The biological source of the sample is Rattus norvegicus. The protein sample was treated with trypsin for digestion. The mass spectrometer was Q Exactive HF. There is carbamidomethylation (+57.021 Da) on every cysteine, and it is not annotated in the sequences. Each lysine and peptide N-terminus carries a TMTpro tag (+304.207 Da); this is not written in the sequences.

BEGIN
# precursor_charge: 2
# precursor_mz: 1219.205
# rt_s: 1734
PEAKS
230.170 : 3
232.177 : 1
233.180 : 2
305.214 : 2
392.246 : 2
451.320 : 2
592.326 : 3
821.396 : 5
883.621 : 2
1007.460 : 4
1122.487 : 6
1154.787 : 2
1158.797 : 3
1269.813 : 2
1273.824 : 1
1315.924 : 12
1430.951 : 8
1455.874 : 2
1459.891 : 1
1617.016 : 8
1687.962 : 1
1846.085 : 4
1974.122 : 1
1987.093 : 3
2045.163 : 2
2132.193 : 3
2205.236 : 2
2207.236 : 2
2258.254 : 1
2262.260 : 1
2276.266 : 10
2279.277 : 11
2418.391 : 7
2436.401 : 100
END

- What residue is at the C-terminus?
  Lysine [K].

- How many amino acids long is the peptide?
  Residues: 12.

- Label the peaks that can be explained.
  451.320 → y1
883.621 → y2
1315.924 → y3
1430.951 → y4
1617.016 → y6
1846.085 → y9
392.246 → b1
592.326 → b3
821.396 → b6
1007.460 → b8
1122.487 → b9
1987.093 → b11
305.214 → cleaved tag

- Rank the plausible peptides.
  SAEGGDADDKKK
Reliability: 99%
Competing matches: none in contention